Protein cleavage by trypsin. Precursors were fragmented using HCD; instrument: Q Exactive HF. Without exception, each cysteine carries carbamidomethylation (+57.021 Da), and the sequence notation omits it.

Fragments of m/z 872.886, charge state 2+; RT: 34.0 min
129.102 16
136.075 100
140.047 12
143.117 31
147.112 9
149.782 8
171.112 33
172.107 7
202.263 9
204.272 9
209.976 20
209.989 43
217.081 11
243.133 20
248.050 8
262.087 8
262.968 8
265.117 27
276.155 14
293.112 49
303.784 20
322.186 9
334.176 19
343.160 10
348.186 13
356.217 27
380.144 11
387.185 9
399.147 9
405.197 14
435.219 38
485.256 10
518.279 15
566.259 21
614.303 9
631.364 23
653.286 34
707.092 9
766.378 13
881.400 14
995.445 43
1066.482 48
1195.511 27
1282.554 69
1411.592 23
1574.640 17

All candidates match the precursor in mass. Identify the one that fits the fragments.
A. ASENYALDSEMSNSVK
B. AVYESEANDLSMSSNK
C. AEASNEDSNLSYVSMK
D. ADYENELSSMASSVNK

(B)
Matched b and y ions per candidate: 2 for A, 15 for B, 1 for C and 1 for D.

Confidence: almost certain
Labelled peaks: y1 (147.112), y3 (348.186), y4 (435.219), y5 (566.259), y6 (653.286), y7 (766.378), y8 (881.400), y9 (995.445), y10 (1066.482), y11 (1195.511), y12 (1282.554), y13 (1411.592), y14 (1574.640), b2 (171.112), b3 (334.176), y1-H2O (129.102), a2 (143.117), int ES (217.081), int YE-CO (265.117), int YE (293.112), int NDL (343.160), int YES (380.144), imm. Y (136.075)